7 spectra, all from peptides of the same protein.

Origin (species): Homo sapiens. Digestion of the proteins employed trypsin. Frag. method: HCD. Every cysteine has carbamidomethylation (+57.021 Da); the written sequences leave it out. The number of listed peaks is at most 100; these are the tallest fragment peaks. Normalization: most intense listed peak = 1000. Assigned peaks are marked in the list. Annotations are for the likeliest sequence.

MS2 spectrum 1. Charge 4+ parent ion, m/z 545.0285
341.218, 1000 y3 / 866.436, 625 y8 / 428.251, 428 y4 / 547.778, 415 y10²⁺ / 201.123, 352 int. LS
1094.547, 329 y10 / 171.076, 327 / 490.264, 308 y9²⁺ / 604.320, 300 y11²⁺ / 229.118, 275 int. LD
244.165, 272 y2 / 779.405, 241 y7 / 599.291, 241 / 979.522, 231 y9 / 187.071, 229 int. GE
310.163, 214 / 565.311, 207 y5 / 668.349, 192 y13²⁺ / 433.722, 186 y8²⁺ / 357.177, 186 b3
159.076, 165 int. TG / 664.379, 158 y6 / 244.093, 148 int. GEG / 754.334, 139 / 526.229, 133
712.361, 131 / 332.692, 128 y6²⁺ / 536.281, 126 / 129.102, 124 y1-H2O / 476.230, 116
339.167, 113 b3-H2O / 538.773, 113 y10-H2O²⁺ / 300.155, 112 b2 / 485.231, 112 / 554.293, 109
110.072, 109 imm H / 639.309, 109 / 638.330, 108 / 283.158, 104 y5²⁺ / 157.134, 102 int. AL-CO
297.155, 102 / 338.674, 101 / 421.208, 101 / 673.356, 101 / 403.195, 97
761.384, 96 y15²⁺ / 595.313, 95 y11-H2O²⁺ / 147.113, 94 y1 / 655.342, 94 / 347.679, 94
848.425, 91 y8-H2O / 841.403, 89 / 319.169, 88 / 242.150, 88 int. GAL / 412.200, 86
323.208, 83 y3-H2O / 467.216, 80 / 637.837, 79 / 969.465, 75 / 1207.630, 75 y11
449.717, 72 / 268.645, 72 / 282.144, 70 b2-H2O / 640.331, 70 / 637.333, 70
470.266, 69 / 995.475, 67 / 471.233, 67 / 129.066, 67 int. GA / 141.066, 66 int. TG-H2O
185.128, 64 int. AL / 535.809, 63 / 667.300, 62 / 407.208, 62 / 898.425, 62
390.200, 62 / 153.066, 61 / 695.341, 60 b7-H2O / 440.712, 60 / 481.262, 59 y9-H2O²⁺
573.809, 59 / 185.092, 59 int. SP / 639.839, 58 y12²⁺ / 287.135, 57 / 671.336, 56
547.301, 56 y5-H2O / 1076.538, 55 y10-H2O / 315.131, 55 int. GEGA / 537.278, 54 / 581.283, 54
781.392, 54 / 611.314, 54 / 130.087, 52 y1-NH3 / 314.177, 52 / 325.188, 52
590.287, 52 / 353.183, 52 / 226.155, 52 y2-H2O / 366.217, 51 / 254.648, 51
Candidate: [Acetyl]-EKGPTTGEGALDLSDVHSPPK
ID confidence: probable
Next best: nothing close

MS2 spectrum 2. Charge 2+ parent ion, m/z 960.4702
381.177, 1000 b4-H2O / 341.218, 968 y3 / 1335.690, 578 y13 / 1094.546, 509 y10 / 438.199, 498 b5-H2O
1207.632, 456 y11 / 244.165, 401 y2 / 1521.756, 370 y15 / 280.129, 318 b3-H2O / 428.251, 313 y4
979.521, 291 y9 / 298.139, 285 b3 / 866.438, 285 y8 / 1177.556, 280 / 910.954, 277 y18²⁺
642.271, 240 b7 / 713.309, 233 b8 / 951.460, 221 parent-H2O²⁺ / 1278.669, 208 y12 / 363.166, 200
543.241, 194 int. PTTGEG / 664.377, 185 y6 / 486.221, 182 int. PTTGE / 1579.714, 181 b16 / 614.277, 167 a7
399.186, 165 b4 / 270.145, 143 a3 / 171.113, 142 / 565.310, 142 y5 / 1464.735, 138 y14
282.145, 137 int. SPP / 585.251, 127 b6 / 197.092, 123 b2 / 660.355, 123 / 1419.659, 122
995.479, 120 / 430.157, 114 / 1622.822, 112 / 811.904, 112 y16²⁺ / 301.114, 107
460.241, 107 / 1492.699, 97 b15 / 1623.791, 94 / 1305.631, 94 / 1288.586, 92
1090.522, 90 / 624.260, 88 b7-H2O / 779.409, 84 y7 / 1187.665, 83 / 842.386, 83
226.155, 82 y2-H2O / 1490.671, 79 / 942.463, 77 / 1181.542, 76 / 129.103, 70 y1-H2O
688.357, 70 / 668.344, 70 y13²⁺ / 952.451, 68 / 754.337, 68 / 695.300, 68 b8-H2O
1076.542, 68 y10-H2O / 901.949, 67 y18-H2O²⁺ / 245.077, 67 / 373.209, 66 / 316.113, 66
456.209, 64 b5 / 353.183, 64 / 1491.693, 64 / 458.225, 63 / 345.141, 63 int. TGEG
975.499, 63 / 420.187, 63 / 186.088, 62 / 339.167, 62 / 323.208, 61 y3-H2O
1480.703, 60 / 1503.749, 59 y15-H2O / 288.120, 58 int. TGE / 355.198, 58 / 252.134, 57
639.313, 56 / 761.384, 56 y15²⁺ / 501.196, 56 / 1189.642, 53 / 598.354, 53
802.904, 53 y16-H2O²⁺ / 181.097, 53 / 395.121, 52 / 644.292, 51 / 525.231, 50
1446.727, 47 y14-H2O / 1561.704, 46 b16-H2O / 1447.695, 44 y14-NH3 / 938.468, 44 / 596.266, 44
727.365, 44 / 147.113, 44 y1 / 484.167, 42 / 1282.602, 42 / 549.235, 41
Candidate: [Acetyl]-GPTTGEGALDLSDVHSPPK
ID confidence: secure
Next best: nothing close

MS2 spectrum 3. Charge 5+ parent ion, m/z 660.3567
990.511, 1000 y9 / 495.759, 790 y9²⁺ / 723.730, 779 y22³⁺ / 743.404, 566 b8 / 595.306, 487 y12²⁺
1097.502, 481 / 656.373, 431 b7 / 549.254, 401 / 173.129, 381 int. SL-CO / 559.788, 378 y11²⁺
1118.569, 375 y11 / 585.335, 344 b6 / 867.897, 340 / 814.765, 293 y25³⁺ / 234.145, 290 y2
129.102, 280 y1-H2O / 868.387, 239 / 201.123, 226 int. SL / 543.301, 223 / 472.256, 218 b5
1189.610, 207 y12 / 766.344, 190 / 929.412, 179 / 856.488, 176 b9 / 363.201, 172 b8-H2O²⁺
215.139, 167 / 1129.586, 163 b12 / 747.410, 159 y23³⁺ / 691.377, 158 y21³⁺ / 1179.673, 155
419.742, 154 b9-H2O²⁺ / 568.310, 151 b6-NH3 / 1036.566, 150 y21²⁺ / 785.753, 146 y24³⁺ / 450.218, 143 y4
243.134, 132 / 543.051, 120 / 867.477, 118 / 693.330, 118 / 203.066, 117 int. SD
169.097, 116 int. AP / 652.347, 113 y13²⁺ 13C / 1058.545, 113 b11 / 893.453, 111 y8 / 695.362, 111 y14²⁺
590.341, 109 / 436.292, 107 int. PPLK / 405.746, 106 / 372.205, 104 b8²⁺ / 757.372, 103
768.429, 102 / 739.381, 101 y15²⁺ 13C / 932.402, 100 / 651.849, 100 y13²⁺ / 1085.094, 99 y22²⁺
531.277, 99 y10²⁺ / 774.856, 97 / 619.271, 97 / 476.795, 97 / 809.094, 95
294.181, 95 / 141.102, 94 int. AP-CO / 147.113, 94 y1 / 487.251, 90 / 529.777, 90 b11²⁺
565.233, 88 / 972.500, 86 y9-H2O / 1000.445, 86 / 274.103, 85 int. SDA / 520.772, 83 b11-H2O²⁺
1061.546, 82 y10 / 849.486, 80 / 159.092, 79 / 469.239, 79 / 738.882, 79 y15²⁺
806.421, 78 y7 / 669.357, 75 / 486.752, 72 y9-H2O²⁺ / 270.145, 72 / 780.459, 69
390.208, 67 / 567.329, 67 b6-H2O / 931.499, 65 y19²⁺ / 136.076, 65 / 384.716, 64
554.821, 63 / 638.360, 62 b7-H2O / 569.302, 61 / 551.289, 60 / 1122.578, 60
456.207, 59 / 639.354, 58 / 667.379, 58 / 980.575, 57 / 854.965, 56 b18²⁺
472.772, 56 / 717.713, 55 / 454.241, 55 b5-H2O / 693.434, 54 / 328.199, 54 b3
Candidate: KQAGSLASLSDAPPLKSGLSSLAGAPSLKDSESK
ID confidence: secure
Next best: nothing close

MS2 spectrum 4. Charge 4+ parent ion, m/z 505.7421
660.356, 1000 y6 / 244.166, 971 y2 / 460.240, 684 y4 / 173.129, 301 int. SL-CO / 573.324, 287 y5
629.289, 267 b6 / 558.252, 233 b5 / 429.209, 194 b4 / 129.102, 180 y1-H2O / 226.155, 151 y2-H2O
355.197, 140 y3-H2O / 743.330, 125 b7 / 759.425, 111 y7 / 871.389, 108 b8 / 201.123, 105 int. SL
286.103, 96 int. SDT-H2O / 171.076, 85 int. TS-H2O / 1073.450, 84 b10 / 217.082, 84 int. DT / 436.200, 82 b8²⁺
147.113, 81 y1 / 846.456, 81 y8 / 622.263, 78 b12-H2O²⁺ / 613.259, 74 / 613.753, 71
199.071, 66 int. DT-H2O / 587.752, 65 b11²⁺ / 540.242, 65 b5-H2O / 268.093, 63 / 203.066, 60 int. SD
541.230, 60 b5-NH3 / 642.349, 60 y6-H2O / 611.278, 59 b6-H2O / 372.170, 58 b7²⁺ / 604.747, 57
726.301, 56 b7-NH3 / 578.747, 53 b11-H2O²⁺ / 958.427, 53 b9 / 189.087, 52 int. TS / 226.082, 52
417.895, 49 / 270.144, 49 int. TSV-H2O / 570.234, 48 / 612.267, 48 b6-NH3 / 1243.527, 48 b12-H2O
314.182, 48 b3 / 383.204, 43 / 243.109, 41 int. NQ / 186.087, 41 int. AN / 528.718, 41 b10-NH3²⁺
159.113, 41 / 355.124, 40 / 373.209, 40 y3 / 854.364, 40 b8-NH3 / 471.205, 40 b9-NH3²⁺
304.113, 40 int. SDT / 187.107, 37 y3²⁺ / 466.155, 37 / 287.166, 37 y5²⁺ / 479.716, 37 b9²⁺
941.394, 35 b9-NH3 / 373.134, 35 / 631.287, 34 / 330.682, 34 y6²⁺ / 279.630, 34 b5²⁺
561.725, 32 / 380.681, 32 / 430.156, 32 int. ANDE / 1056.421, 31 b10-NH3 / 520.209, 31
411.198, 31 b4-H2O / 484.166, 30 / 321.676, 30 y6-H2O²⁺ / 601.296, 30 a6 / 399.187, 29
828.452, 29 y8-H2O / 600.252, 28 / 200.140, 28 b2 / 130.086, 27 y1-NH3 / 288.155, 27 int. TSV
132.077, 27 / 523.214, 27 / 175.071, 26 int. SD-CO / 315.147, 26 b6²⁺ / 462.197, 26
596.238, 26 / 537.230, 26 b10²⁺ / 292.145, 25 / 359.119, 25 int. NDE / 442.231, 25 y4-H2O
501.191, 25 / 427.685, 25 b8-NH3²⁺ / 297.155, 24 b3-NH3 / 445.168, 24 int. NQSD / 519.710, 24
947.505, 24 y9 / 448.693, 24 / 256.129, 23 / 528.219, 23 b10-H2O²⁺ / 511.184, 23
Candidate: KANDEANQSDTSVSLSEPK
ID confidence: secure
Next best: nothing close

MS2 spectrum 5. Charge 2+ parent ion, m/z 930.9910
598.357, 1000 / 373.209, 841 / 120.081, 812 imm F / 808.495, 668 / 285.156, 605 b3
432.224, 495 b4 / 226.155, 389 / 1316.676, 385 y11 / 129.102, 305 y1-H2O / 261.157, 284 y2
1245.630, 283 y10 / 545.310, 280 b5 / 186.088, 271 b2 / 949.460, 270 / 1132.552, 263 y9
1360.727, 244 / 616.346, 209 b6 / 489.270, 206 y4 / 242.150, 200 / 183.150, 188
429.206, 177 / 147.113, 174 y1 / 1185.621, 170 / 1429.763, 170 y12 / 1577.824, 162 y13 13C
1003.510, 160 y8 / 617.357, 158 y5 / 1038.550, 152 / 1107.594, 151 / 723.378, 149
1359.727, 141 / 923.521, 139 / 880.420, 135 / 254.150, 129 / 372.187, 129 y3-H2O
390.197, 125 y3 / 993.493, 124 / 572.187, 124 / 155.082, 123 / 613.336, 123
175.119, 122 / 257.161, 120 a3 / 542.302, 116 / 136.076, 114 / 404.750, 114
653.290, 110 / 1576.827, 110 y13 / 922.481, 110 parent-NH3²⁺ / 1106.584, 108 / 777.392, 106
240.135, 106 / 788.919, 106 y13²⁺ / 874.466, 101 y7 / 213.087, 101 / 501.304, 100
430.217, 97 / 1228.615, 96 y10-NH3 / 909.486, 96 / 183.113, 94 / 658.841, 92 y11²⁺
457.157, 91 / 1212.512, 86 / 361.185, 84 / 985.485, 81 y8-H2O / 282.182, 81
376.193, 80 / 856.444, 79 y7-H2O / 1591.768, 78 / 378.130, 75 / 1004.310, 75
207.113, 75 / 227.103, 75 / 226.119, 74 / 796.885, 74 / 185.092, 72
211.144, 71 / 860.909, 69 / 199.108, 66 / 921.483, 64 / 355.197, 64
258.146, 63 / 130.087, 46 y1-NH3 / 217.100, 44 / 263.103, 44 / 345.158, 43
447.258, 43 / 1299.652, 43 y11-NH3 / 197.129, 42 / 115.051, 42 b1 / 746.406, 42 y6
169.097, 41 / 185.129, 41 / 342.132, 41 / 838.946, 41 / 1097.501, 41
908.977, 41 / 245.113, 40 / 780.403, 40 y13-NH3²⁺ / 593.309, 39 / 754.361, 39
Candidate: [Carbamyl]-AAVFLALEEQEKVENK
ID confidence: secure
Next best: nothing close

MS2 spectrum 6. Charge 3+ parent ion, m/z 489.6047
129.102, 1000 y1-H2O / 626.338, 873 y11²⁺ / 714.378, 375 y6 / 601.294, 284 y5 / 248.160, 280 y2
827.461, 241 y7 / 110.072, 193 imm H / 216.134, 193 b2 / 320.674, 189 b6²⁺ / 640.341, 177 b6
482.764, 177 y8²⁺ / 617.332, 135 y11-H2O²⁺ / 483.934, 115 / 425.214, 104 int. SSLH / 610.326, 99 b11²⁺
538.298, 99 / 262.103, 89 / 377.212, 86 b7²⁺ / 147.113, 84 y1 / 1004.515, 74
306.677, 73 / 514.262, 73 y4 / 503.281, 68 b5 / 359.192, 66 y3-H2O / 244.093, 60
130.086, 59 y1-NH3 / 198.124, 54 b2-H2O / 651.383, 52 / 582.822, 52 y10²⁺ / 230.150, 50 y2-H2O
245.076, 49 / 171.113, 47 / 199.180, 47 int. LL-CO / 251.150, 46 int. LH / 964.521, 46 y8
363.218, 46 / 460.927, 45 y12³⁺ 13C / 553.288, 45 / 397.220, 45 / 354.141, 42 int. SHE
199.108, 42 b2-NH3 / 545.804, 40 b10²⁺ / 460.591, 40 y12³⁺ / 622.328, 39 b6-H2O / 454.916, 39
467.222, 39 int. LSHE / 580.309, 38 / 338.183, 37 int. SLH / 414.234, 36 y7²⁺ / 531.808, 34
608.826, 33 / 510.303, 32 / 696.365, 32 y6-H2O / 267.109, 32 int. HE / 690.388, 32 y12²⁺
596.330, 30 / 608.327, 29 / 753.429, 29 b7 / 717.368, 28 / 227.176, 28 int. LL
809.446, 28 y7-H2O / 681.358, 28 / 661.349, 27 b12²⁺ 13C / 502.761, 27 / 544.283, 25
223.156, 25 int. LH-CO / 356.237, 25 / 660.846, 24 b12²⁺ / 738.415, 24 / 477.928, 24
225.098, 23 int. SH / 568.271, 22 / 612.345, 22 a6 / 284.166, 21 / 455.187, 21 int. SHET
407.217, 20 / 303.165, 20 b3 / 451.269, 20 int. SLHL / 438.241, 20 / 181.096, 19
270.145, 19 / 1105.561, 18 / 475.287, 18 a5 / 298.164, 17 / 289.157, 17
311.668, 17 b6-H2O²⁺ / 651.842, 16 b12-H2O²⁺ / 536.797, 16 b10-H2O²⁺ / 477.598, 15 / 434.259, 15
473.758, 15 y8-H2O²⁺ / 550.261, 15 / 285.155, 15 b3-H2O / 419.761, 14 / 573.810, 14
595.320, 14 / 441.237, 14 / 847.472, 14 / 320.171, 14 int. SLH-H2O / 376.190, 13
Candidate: SKSSLHLLSHETK
ID confidence: secure
Next best: nothing close

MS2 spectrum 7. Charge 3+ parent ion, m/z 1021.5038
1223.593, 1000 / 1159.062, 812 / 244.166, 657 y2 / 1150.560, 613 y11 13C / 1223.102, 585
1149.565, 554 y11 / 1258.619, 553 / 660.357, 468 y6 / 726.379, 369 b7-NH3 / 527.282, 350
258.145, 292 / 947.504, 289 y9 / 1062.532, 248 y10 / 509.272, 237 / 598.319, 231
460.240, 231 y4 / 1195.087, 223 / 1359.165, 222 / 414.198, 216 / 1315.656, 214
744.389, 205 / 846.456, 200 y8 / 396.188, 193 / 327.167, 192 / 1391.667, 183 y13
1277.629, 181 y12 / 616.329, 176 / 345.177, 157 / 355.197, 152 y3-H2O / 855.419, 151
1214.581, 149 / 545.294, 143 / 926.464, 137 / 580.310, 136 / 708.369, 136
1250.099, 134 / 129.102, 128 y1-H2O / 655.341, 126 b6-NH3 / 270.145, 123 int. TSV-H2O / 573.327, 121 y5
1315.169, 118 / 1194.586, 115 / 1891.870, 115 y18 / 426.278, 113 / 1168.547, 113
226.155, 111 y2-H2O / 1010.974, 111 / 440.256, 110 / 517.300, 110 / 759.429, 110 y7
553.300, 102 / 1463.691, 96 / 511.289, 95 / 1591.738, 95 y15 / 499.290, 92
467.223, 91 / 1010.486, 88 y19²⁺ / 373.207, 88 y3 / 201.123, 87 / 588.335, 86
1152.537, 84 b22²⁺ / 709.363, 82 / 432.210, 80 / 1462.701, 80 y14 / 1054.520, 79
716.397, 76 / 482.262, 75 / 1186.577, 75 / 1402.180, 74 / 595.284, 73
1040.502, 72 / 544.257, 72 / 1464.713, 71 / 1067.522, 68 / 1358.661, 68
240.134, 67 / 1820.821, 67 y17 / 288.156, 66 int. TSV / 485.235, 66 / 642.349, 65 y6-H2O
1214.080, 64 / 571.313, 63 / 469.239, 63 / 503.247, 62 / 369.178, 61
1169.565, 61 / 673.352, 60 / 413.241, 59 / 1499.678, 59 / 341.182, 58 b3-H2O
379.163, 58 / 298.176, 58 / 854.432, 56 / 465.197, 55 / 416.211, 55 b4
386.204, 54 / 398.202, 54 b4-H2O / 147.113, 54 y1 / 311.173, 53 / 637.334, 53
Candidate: [Acetyl]-KTSGQKAGDKKANDEANQSDTSVSLSEPK
ID confidence: secure
Next best: nothing close

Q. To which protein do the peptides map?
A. Centrosomal protein 43 (CEP43, O95684).

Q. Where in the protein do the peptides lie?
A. AAVFLALEEQEKVENK (39-54), EKGPTTGEGALDLSDVHSPPK (139-159), GPTTGEGALDLSDVHSPPK (141-159), KTSGQKAGDKKANDEANQSDTSVSLSEPK (184-212), KANDEANQSDTSVSLSEPK (194-212), SKSSLHLLSHETK (213-225), KQAGSLASLSDAPPLKSGLSSLAGAPSLKDSESK (275-308).

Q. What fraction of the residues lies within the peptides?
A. Of the 399 residues in the protein, the peptides cover 113, or 28%.